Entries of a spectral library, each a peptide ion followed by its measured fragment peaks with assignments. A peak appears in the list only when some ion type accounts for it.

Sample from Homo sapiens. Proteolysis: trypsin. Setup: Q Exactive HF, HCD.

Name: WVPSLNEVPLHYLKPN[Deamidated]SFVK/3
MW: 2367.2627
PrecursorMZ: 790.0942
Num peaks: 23
197.13 11 y3²⁺
258.16 100 a2
286.15 18 b2
480.28 44 y4
541.26 21 internal PSLNE
640.33 19 internal PSLNEV
692.37 57 y6
695.05 31 y18³⁺
695.38 59 y18³⁺ isotope
722.41 31 y12²⁺
752.44 16 internal PLHYLK
771.94 11 y13²⁺
820.45 18 y7
893.48 17 y15²⁺
933.53 17 y8
950.03 12 y16²⁺
950.52 16 y16²⁺ isotope
993.53 21 y17²⁺
1033.56 11 y18-NH3²⁺
1042.07 52 y18²⁺
1096.61 24 y9
1233.66 11 y10
1443.80 61 y12
Assignment confidence: 98%

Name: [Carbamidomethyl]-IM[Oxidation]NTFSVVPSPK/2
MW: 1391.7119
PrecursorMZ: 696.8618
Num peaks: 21
120.08 22 immonium F
129.10 47 y1-H2O
130.09 18 y1-NH3
143.12 100 a1
147.11 39 y1
171.11 10 b1
226.15 21 y2-H2O
244.17 35 y2
318.15 18 b2
331.20 7 y3
410.24 17 y4-H2O
411.23 9 y4-NH3
428.25 52 y4
432.19 7 b3
527.32 14 y5
533.24 9 b4
713.42 16 y7
860.49 22 y8
961.54 9 y9
1075.58 33 y10
1222.62 12 y11
Assignment confidence: 90%

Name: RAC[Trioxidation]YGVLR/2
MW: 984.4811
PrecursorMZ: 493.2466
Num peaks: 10
72.08 100 immonium V
86.10 53 immonium L/I
175.12 30 y1
228.15 71 b2
288.20 37 y2
379.14 20 b3
387.27 9 y3
444.29 57 y4
607.36 37 y5
758.36 7 y6
Assignment confidence: 90%

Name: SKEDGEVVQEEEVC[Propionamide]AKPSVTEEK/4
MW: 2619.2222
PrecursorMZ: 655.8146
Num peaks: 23
258.15 20 y2-H2O
276.16 19 y2
581.79 24 y10²⁺
631.33 20 y11²⁺
646.26 52 b6
695.86 16 y12²⁺
717.34 17 a7
727.33 18 b7-H2O
745.34 100 b7
760.37 30 y13²⁺
789.40 87 y7
808.34 21 b14-NH3²⁺
815.88 17 y14-H2O²⁺
816.39 22 y14-NH3²⁺
824.89 42 y14²⁺
844.40 26 b8
879.92 21 y15-H2O²⁺
880.41 51 y15-NH3²⁺
888.92 21 y15²⁺
889.42 31 y15²⁺ isotope
917.50 21 y8
988.54 20 y9
1162.58 34 y10
Assignment confidence: 90%